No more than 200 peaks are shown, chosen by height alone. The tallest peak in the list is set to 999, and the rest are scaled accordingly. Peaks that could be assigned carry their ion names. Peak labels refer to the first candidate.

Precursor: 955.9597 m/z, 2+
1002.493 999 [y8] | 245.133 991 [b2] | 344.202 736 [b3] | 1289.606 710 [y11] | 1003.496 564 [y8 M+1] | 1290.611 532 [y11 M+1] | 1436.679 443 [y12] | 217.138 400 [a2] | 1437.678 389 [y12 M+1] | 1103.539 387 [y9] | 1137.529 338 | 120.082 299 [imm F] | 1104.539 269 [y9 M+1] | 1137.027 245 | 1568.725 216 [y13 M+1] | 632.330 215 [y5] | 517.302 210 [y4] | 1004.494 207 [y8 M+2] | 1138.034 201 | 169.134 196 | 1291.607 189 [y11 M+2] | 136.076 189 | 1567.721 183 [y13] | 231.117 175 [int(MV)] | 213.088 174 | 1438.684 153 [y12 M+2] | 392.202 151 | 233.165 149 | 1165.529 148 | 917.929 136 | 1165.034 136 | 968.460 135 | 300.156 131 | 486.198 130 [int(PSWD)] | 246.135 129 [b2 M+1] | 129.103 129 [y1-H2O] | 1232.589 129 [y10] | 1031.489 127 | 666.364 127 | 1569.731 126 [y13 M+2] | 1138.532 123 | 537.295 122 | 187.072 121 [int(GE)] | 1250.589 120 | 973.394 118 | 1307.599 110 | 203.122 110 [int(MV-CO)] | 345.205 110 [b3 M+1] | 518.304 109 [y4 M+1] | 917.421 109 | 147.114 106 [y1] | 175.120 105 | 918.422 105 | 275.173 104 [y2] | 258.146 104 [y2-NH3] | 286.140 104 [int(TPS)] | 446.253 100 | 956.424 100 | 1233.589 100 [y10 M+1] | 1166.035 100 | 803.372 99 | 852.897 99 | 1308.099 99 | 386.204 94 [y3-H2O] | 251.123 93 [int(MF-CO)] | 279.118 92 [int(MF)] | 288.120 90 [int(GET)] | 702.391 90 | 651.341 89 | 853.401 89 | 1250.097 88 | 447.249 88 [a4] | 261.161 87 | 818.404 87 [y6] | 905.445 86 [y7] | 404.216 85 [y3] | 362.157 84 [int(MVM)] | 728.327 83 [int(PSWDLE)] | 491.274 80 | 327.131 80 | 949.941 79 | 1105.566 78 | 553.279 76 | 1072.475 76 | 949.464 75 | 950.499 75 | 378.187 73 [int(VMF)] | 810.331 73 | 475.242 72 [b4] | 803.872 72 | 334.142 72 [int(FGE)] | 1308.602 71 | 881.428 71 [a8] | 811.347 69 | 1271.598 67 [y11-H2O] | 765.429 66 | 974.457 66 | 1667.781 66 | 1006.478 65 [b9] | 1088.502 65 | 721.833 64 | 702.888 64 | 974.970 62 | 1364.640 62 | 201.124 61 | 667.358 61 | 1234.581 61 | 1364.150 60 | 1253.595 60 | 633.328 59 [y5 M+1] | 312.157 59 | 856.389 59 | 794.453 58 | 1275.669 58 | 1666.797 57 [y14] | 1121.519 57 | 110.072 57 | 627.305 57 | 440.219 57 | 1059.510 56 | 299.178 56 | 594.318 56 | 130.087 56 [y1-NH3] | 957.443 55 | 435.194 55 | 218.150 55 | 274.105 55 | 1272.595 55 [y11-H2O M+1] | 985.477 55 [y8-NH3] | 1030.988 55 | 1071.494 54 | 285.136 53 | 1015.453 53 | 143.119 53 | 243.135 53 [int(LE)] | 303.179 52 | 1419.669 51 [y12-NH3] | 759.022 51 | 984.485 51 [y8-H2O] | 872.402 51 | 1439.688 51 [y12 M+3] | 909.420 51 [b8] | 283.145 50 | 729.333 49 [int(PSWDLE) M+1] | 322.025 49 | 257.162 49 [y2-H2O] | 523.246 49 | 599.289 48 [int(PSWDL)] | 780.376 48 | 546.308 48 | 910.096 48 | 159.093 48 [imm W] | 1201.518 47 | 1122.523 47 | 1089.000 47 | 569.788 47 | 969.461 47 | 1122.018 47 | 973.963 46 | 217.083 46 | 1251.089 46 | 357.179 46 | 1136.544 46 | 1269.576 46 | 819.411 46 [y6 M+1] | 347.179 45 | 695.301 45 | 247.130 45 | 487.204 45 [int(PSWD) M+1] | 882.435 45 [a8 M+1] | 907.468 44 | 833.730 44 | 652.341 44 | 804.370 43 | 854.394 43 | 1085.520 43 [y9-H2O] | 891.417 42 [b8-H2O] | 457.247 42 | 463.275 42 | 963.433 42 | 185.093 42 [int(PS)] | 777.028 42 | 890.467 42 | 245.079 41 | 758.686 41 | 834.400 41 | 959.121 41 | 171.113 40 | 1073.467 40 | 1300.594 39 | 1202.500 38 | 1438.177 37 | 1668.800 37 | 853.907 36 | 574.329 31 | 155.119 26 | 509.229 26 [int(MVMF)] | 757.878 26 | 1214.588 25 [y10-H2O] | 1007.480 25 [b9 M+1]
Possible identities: {"LMVMFGETPSWDLEQK": 0.99}
Mods: none
Chemical formula: C86H131N19O26S2
Calculated monoisotopic mass: 1909.8954 Da
Protein: Tetratricopeptide repeat protein 4 (TTC4, O95801)
Position in protein: 304-319
Taxon: Homo sapiens
Neutral mass: 1909.905 Da

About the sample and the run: The sample under study is from Homo sapiens. Fragmentation method: HCD.